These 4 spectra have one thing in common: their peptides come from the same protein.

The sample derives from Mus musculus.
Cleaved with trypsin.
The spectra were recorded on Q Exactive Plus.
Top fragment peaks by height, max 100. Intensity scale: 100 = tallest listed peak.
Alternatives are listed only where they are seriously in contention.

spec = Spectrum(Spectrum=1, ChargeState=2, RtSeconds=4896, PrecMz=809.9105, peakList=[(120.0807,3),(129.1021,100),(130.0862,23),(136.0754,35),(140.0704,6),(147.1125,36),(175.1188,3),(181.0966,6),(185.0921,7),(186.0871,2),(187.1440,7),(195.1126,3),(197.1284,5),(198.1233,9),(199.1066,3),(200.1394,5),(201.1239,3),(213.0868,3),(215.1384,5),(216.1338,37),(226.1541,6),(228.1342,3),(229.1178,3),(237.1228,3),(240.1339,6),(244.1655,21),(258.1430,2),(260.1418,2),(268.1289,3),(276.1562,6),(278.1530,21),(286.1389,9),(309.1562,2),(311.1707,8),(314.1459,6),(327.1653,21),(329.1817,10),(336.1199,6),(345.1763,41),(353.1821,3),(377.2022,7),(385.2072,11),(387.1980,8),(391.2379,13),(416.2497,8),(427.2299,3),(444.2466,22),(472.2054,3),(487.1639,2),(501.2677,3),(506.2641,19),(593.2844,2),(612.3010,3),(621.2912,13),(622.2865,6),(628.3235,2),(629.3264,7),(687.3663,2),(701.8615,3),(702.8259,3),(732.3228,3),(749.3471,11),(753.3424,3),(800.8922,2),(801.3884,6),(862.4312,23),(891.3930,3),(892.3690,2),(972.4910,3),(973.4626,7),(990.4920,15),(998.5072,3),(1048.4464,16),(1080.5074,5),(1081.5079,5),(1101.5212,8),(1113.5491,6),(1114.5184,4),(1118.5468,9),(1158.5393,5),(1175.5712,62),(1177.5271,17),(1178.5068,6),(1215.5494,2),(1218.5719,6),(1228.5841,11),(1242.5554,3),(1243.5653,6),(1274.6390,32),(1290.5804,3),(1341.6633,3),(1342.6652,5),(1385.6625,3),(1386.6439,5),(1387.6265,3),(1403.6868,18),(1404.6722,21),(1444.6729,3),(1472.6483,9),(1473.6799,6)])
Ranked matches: {"SKEVGQQLQDDLMK": "near certain"}
Peaks accounted for: 129.1021 = y1-H2O | 1175.5712 = y10 | 345.1763 = b3 | 216.1338 = b2 | 147.1125 = y1 | 1274.6390 = y11 | 130.0862 = y1-NH3 | 862.4312 = y7 | 444.2466 = b4 | 278.1530 = y2 | 327.1653 = b3-H2O | 506.2641 = y4 | 1403.6868 = y12 | 990.4920 = y8 | 621.2912 = y5 | 391.2379 = y3 | 749.3471 = y6 | 1228.5841 = b11 | 198.1233 = b2-H2O | 286.1389 = internal EVG | 1118.5468 = y9 | 416.2497 = a4 | 1101.5212 = y9-NH3 | 973.4626 = y8-NH3 | 629.3264 = b6 | 801.3884 = precursor-NH3^2 | 240.1339 = internal KE-H2O | 1113.5491 = b10 | 314.1459 = internal GQQ | 1158.5393 = y10-NH3 | 1386.6439 = y12-NH3 | 1342.6652 = b12+i | 199.1066 = b2-NH3 | 732.3228 = y6-NH3 | 1341.6633 = b12 | 268.1289 = internal EVG-H2O | 229.1178 = internal EV | 612.3010 = b6-NH3 | 1385.6625 = y12-H2O | 472.2054 = internal LQDD | 501.2677 = b5 | 427.2299 = b8-NH3^2 | 972.4910 = y8-H2O | 201.1239 = internal EV-CO | 260.1418 = y2-H2O | 186.0871 = internal GQ | 258.1430 = internal KE | 800.8922 = precursor-H2O^2

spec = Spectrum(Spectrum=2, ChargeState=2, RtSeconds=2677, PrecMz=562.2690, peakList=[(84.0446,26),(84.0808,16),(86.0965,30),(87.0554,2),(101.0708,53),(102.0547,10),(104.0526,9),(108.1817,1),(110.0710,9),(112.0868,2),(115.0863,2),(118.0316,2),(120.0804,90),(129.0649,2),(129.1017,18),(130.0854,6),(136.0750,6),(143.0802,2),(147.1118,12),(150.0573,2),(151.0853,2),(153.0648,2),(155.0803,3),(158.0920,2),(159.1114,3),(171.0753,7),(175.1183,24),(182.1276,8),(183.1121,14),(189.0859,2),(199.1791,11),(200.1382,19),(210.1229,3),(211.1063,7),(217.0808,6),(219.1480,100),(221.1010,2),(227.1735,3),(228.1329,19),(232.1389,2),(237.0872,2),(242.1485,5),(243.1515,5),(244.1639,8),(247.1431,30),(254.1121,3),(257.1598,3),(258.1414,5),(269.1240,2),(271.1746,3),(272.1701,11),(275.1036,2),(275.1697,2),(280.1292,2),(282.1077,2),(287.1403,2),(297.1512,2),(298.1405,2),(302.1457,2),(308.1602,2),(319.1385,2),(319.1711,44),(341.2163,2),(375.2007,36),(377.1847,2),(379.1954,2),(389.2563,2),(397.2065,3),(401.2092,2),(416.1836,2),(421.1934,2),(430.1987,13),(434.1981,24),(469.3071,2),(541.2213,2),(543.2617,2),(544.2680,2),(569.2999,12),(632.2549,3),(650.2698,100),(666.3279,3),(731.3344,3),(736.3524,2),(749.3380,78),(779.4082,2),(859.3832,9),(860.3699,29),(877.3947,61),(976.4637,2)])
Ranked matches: {"FVQVSEDSGR": "very likely"}
Peaks accounted for: 650.2698 = y6 | 219.1480 = a2 | 120.0804 = immonium F | 749.3380 = y7 | 877.3947 = y8 | 101.0708 = immonium Q | 319.1711 = y3 | 375.2007 = b3 | 247.1431 = b2 | 860.3699 = y8-NH3 | 84.0446 = immonium E-H2O | 434.1981 = y4 | 175.1183 = y1 | 200.1382 = internal VQ-CO | 228.1329 = internal VQ | 430.1987 = y8-H2O^2 | 102.0547 = immonium E | 859.3832 = y8-H2O | 217.0808 = internal SE | 632.2549 = y6-H2O | 731.3344 = y7-H2O | 189.0859 = internal SE-CO | 112.0868 = immonium R-NH3 | 544.2680 = b5-NH3 | 416.1836 = y4-H2O | 976.4637 = y9 | 302.1457 = y3-NH3 | 158.0920 = y1-NH3 | 232.1389 = y2

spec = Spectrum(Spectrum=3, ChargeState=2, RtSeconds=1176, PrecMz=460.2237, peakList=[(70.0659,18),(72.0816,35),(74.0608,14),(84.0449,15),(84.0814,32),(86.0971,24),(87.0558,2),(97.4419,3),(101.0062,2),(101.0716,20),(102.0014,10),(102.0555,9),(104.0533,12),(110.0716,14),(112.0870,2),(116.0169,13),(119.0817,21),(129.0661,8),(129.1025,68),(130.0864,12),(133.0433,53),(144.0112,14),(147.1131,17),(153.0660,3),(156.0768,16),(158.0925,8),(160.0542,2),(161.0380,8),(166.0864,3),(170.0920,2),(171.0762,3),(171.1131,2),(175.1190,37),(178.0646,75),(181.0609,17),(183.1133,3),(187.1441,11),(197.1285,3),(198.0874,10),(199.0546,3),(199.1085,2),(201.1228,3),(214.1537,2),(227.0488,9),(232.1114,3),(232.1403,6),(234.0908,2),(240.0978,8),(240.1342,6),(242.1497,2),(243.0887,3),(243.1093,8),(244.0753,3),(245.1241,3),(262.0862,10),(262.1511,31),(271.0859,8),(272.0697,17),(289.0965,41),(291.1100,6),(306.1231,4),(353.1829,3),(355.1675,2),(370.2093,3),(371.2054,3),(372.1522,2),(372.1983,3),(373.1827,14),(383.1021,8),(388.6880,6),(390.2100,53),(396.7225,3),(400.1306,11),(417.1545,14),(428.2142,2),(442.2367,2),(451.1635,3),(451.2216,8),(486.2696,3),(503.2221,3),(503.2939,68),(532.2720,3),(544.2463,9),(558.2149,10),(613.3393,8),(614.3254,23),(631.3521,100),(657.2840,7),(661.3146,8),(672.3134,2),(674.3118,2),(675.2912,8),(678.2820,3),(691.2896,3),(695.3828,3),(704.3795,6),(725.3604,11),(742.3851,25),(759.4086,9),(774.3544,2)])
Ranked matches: {"C(+57.02)QQLQSR": "near certain"}
Peaks accounted for: 631.3521 = y5 | 503.2939 = y4 | 133.0433 = a1 | 390.2100 = y3 | 289.0965 = b2 | 175.1190 = y1 | 262.1511 = y2 | 742.3851 = y6-NH3 | 86.0971 = immonium L/I | 614.3254 = y5-NH3 | 101.0716 = immonium Q | 272.0697 = b2-NH3 | 84.0449 = immonium Q-NH3 | 373.1827 = y3-NH3 | 417.1545 = b3 | 400.1306 = b3-NH3 | 759.4086 = y6 | 613.3393 = y5-H2O | 271.0859 = b2-H2O | 451.2216 = precursor-H2O^2 | 158.0925 = y1-NH3 | 372.1983 = y3-H2O | 245.1241 = y2-NH3 | 486.2696 = y4-NH3 | 371.2054 = y6-H2O^2 | 370.2093 = internal QQL | 112.0870 = immonium R-NH3 | 242.1497 = internal QL | 214.1537 = internal QL-CO

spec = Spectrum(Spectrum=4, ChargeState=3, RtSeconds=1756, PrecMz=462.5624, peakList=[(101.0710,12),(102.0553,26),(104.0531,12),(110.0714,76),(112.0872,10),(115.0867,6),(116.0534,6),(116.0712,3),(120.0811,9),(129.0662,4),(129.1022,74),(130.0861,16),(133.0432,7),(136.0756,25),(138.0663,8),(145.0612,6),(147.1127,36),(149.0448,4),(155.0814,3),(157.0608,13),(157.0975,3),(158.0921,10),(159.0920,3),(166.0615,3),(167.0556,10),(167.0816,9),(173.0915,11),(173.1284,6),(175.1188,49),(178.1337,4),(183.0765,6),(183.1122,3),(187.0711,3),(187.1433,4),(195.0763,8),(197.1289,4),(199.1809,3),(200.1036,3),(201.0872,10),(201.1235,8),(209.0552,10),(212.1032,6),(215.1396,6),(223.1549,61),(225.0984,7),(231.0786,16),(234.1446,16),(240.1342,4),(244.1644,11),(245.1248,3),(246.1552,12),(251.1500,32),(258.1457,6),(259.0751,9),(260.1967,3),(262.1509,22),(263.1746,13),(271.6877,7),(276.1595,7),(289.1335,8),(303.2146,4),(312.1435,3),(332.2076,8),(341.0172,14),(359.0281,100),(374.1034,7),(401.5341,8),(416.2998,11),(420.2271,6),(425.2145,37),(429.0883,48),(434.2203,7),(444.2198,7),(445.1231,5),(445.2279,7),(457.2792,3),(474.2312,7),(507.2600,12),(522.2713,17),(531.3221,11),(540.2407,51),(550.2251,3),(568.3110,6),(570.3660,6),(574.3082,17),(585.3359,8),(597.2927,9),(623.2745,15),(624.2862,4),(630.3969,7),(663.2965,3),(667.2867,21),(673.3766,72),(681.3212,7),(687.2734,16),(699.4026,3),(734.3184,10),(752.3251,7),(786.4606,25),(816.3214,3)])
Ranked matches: {"KKAEIEM(+15.99)DYSR": "near certain"}
Peaks accounted for: 129.1022 = b2^2 | 540.2407 = y4 | 175.1188 = y1 | 425.2145 = y3 | 102.0553 = immonium E | 136.0756 = immonium Y | 262.1509 = y2 | 687.2734 = y5 | 623.2745 = y5-CH4SO | 104.0531 = immonium M | 158.0921 = y1-NH3 | 112.0872 = immonium R-NH3 | 752.3251 = y6-CH4SO | 570.3660 = b5 | 457.2792 = b4 | 816.3214 = y6 | 699.4026 = b6 | 245.1248 = y2-NH3

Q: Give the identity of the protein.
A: SLIT-ROBO Rho GTPase-activating protein 2 (Srgap2, Q91Z67).

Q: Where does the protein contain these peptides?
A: KKAEIEMDYSR (55-65), FVQVSEDSGR (128-137), SKEVGQQLQDDLMK (142-155), CQQLQSR (370-376).

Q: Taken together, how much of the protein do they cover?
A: They cover 42 of 1071 residues (4%).